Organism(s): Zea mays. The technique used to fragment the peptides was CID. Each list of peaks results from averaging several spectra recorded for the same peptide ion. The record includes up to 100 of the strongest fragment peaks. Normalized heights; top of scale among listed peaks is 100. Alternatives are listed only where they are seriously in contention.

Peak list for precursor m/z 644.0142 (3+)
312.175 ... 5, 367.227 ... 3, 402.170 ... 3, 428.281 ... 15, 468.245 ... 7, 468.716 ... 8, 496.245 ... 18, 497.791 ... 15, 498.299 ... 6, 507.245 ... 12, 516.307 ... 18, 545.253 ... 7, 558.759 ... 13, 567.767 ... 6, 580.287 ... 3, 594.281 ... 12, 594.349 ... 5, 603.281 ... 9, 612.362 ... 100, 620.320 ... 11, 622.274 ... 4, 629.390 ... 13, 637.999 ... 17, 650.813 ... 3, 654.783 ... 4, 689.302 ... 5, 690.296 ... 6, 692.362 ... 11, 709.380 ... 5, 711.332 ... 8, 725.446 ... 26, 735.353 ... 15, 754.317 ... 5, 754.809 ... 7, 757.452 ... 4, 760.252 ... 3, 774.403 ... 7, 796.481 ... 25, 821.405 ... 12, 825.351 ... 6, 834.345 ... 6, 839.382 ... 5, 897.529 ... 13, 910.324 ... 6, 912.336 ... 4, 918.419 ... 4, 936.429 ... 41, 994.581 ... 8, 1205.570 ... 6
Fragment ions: 428.281: y4 | 612.362: y6 | 725.446: y7 | 796.481: y8 | 897.529: y9 | 994.581: y10 | 497.791: y10++ | 496.245: b5 | 692.362: b7 | 821.405: b8 | 936.429: b9 | 468.716: b9++ | 567.767: b11++ | 1205.570: b12 | 603.281: b12++ | 594.349: y6-H2O | 918.419: b9-H2O | 558.759: b11-H2O++ | 594.281: b12-H2O++ | 468.245: a5 | 637.999: p-H2O+++ | 498.299: y10++ iso1
Best hit: VSTHAPVEDPTALPSPLAK (prob. 99%)
Matched intensity: 68%
Order taken from the database: V1-A5, P6-V7, P14-S15, P16-K19